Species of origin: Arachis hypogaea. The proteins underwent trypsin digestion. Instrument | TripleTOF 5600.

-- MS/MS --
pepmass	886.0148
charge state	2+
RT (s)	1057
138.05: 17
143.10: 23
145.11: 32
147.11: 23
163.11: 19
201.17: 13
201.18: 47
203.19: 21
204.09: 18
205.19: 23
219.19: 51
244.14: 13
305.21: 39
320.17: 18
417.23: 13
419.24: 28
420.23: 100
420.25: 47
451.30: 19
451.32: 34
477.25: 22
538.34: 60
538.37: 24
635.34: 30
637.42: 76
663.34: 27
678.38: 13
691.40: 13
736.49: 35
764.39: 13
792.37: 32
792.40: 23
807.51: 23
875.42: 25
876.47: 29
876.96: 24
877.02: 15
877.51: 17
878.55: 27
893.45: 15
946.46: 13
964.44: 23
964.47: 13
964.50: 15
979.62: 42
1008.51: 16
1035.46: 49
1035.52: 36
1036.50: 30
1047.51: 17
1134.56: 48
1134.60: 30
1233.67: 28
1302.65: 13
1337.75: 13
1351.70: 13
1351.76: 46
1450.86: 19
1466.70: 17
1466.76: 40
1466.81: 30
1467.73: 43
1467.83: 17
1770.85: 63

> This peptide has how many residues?
Its length is 11 residues.

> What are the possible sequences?
(+304.21)-DGWETAAVVSK(+304.21) - near certain

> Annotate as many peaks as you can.
- b1, 420.23
- y1, 451.32
- y2, 538.34
- a3, 635.34
- y3, 637.42
- b3, 663.34
- y4, 736.49
- a4, 764.39
- b4, 792.37
- b5-18, 875.42
- y6, 878.55
- b6-18, 946.46
- b6, 964.47
- y7, 979.62
- b7, 1035.52
- b8, 1134.56
- b10-18, 1302.65
- y10, 1351.76

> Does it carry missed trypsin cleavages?
Zero.

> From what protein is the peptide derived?
SMP-30/Gluconolactonase/LRE-like region domain-containing protein (Ahy_B09g096037, A0A444XHY4), residues 276 to 286.

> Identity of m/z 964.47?
For m/z 964.47, the assignment is b6: the first 6 residues (DGWETA), charge 1+.

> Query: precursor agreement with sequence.
A theoretical m/z of 885.9959 puts the error at +21.3 ppm.